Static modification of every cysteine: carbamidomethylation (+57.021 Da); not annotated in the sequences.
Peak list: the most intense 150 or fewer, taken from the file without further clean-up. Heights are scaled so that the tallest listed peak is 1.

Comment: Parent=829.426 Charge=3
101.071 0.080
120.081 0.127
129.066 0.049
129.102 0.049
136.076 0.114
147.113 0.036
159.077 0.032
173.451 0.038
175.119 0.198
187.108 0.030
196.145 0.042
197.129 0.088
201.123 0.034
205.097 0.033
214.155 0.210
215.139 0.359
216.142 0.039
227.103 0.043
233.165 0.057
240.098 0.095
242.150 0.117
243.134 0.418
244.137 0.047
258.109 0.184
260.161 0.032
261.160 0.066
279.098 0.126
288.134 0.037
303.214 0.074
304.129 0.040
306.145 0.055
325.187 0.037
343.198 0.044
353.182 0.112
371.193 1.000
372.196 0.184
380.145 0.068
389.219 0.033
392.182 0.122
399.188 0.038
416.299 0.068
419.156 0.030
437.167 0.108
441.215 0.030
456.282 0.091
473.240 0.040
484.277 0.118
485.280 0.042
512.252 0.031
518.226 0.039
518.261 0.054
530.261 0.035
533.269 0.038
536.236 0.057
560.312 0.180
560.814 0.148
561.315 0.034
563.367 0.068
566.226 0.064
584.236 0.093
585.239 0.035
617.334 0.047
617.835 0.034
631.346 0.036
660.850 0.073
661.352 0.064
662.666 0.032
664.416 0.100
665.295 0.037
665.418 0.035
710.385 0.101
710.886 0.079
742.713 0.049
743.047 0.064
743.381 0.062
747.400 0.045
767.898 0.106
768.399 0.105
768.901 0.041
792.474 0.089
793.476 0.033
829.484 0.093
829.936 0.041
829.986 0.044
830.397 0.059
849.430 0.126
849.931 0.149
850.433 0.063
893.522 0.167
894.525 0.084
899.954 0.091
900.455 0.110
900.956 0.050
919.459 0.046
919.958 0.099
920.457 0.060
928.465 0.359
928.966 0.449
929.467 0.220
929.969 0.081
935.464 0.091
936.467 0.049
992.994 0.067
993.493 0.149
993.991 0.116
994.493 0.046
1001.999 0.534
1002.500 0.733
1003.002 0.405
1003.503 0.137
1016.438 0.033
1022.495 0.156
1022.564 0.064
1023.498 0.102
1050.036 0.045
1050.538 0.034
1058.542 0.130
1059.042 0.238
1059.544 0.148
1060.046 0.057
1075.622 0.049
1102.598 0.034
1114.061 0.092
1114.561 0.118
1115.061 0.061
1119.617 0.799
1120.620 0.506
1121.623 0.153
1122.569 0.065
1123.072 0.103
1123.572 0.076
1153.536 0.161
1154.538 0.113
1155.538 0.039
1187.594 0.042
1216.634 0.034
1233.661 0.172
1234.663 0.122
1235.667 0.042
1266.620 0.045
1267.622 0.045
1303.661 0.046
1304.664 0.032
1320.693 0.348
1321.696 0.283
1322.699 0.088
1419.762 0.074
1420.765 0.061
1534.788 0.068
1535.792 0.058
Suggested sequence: IEQIFGTYDVSNPETQTFLKR
Estimated probability: 0.99
Modified residues: none; Molecular formula: C112H172N28O36; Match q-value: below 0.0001; From protein: Sulfate adenylyltransferase (SMUL_2405, A0AA86AN11); Position in protein: 107-127; Taxon: Sulfurospirillum multivorans; Neutral mass: 2485.256 Da
Peaks accounted for: 371.193 b(3) | 1119.617 y(9) | 1002.500 y(17)(2+) 13C | 1001.999 y(17)(2+) | 1120.620 y(9) 13C | 928.966 y(16)(2+) 13C | 243.134 b(2) | 1003.002 y(17)(2+) 13C2 | 215.139 a(2) | 928.465 y(16)(2+) | 1320.693 y(11) | 1321.696 y(11) 13C | 1059.042 y(18)(2+) 13C | 929.467 y(16)(2+) 13C2 | 214.155 internal QI-CO | 175.119 y(1) | 258.109 internal EQ | 372.196 b(3) 13C | 560.312 y(9)(2+) | 1233.661 y(10) | 893.522 y(7) | 1121.623 y(9) 13C2 | 849.931 y(14)(2+) 13C | 993.493 y(17)-NH3(2+) | 560.814 y(9)(2+) 13C | 1059.544 y(18)(2+) 13C2 | 1003.503 y(17)(2+) 13C3 | 1058.542 y(18)(2+) | 120.081 imm. F | 849.430 y(14)(2+) | 1234.663 y(10) 13C | 484.277 b(4) | 1114.561 y(19)-NH3(2+) 13C | 242.150 internal QI | 993.991 y(17)-NH3(2+) 13C | 136.076 imm. Y | 353.182 b(3)-H2O | 900.455 y(15)(2+) 13C | 437.167 internal GTYD | 767.898 y(13)(2+) | 768.399 y(13)(2+) 13C | 1123.072 y(19)(2+) 13C | 710.385 y(12)(2+) | 664.416 y(5) | 919.958 y(16)-NH3(2+) | 240.098 internal EQ-H2O | 1114.061 y(19)-NH3(2+) | 899.954 y(15)(2+) | 456.282 a(4) | 792.474 y(6) | 1322.699 y(11) 13C2 | 894.525 y(7) 13C | 929.969 y(16)(2+) 13C3 | 101.071 imm. Q | 710.886 y(12)(2+) 13C | 1123.572 y(19)(2+) 13C2 | 303.214 y(2) | 1419.762 y(12) | 660.850 y(11)(2+) | 563.367 y(4) | 1534.788 y(13) | 380.145 internal TYD | 416.299 y(3) | 992.994 y(17)-H2O(2+) | 261.160 internal IF | 1122.569 y(19)(2+) | 661.352 y(11)(2+) 13C | 1022.564 y(8) | 850.433 y(14)(2+) 13C2 | 1420.765 y(12) 13C | 1115.061 y(19)-NH3(2+) 13C2 | 920.457 y(16)-NH3(2+) 13C | 1535.792 y(13) 13C | 233.165 internal IF-CO | 1060.046 y(18)(2+) 13C3 | 306.145 internal FGT | 518.261 internal EQIF | 900.956 y(15)(2+) 13C2 | 617.334 y(10)(2+) | 244.137 b(2) 13C | 1303.661 y(11)-NH3 | 919.459 y(16)-H2O(2+) | 994.493 y(17)-NH3(2+) 13C2 | 1050.036 y(18)-NH3(2+) | 343.198 a(3) | 227.103 internal PE | 1235.667 y(10) 13C2 | 485.280 b(4) 13C | 768.901 y(13)(2+) 13C2 | 216.142 a(2) 13C | 288.134 internal FGT-H2O | 631.346 b(5) | 665.418 y(5) 13C | 617.835 y(10)(2+) 13C | 1216.634 y(10)-NH3 | 1102.598 y(9)-NH3 | 561.315 y(9)(2+) 13C2 | 1050.538 y(18)-NH3(2+) 13C | 205.097 internal FG | 389.219 internal QIF | 793.476 y(6) 13C | 1304.664 y(11)-NH3 13C | 159.077 internal GT | 187.108 internal VS
Probable second peptide in the scan: YDIIMSGMTITQER, 2+, precursor 829.40. Ions: 279.098 b(2) | 392.182 b(3) | 533.269 y(4) | 747.400 y(6) | 935.464 y(8) | 1022.495 y(9) | 1153.536 y(10) | 1266.620 y(11)

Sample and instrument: Organisms in this study: Sulfurospirillum multivorans and Sulfurospirillum cavolei NBRC 109482. For digestion, trypsin was used. Measured on Orbitrap Fusion (HCD).